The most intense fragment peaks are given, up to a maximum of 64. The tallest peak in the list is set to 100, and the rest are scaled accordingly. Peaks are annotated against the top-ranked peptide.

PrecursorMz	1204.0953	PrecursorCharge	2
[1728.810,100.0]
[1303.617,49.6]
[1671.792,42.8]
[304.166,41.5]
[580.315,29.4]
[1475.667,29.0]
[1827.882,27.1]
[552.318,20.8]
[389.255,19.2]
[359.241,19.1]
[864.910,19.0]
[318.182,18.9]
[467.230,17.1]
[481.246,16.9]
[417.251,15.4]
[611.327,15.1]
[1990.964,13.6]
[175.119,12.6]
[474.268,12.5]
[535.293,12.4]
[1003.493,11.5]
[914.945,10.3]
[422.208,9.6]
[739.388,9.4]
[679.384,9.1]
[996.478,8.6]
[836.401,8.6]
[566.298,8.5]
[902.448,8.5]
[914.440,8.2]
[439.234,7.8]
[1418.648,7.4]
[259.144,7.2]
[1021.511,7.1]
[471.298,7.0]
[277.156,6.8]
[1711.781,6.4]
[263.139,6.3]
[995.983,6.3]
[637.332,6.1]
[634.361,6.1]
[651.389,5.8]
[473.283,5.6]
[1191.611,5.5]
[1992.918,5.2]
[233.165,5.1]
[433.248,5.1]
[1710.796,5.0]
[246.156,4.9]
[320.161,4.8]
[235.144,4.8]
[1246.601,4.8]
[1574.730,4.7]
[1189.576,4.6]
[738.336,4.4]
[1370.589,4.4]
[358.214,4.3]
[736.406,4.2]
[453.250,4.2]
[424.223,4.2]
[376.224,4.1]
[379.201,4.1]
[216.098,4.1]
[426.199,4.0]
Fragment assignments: y1 +R (175.119) | y2 +A (246.156) | y3 +L (359.241) | y4 +D (474.268) | y5 +H (611.327) | y6 +Q (739.388) | y7 +Y (902.448) | y8 +T (1003.493) | y9 +W (1189.576) | y10 +G (1246.601) | y11 +G (1303.617) | y12 +D (1418.648) | y13 +G (1475.667) | y13²⁺ (738.336) | y14 +V (1574.730) | y15 +P (1671.792) | y15²⁺ (836.401) | y16 +G (1728.810) | y16²⁺ (864.910) | y17 +V (1827.882) | y17²⁺ (914.440) | y18 +Y (1990.964) | y18²⁺ (995.983) | b3 +VGF (304.166) | b4 +I (417.251) | b5 +Y (580.315) | b6 +V (679.384) | b7 +G (736.406) | y16-H2O (1710.796) | y16-NH3 (1711.781) | a4 (389.255) | a5 (552.318) | a6 (651.389) | int YV-CO (235.144) | int YV (263.139) | int IY (277.156) | int GFI (318.182) | int YVG (320.161) | int IYV (376.224) | int FIY (424.223) | int PVGDG (426.199) | int IYVG (433.248) | int GFIY (481.246) | y17²⁺ 13C (914.945) | y18²⁺ 13C (996.478)
Ranked matches:
1. VGFIYVGPVGDGGWTYQHDLAR (prob. 0.99)
PTMs: none | Backbone bonds with an ion: 19 of 21 | Source protein: Nucleoside-binding protein (Pden_1766, A1B2W9) | Measured neutral mass: 2406.176 Da | Order taken from the database: V1-F3

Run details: The sample comes from Paracoccus denitrificans PD1222. The sample: strain: PD1222; material: cells; time: mid-exponential phase; extract: SDS lysate, tryptic peptides (SP3). Digest: trypsin. The mass spectrometer used for acquisition was Q Exactive.